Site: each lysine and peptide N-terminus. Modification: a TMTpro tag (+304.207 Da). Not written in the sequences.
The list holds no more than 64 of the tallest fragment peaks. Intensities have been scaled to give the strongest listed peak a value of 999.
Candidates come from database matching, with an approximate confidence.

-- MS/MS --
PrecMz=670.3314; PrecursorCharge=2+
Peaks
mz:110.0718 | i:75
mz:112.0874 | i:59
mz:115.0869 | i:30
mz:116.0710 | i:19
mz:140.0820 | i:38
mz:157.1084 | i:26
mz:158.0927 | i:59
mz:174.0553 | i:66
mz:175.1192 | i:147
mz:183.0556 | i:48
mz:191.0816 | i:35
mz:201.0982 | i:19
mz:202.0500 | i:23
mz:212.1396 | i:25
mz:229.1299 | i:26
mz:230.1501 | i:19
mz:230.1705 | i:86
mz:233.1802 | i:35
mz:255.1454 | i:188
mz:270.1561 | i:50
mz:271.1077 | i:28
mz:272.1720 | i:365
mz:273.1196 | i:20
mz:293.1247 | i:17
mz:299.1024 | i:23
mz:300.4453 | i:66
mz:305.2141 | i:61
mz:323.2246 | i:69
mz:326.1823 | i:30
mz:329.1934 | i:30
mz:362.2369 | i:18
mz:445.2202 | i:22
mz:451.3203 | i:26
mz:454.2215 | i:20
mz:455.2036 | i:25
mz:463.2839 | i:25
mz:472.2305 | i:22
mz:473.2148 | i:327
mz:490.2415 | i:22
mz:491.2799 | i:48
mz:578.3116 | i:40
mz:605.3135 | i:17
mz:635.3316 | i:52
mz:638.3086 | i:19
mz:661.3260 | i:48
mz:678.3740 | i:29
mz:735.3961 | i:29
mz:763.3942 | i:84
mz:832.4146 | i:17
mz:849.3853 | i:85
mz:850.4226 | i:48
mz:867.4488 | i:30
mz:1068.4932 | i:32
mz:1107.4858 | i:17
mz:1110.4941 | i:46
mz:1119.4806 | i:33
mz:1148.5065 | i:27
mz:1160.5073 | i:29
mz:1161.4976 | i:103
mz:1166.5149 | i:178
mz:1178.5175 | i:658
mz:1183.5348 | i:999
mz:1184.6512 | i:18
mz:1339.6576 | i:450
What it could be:
#1 GESGQSW[Dioxidation]PR | 90%
Formula: C50[13C]7H87N15[15N]2O20 | Precursor error: -0.5 ppm | Intensity explained: 42% | Bond coverage: 8 of 8 | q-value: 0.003 | Taxon: Homo sapiens | Measured neutral mass: 1338.648 Da
What each peak is:
- y1, 175.1192
- y2, 272.1720
- y3, 490.2415
- y7, 849.3853
- b1, 362.2369
- b2, 491.2799
- b3, 578.3116
- b4, 635.3316
- b5, 763.3942
- b6, 850.4226
- b7, 1068.4932
- y1-H2O, 157.1084
- y1-NH3, 158.0927
- y2-NH3, 255.1454
- y3-H2O, 472.2305
- y3-NH3, 473.2148
- b6-H2O, 832.4146
- a2, 463.2839
- a5, 735.3961
- parent-H2O^2, 661.3260
- parent, 1339.6576
- int. SGQ, 273.1196
- imm(R-NH3), 112.0874
- cleaved tag, 305.2141

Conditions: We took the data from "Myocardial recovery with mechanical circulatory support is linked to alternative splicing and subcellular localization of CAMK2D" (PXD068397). The sample under study is from Homo sapiens. Digestion was done with trypsin. Recorded on Q Exactive HF-X. The software merged each recognised isotope cluster into one peak at charge 1.